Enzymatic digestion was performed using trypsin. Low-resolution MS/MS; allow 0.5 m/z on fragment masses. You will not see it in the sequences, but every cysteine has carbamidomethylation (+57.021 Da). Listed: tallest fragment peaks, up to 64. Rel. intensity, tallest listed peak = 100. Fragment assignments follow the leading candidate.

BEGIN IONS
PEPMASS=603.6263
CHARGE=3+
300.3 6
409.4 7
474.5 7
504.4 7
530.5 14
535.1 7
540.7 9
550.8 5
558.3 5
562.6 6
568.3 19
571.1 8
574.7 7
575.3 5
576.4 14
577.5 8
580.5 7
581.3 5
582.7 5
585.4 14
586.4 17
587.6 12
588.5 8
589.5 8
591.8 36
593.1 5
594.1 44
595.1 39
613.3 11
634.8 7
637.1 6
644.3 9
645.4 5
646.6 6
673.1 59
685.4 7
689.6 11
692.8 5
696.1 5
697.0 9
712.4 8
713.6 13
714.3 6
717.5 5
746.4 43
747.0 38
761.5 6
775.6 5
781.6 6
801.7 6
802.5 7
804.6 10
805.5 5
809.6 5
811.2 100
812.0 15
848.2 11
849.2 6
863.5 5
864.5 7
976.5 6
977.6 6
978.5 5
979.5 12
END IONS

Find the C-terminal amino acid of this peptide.
The residue is arginine (R).

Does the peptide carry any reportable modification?
Reportable modification: yes; oxidation on M13.

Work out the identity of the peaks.
y5 (613.3), y6 +V (712.4), y9 2+ +SFI (530.5), y11 2+ +VE (644.3), y12 2+ +G (673.1), y13 2+ +F (746.4), y14 2+ +E (811.2)

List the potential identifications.
STEFGVESFIVGM[+15.9949]PHR, probability 99%

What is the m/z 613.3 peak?
Identity of m/z 613.3: y5 - the last 5 residues (GMPHR), charge 1+.

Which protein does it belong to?
2-oxoglutarate dehydrogenase, mitochondrial (A0A8W8HM48), residues 268 to 283 (shared; other genes: 3).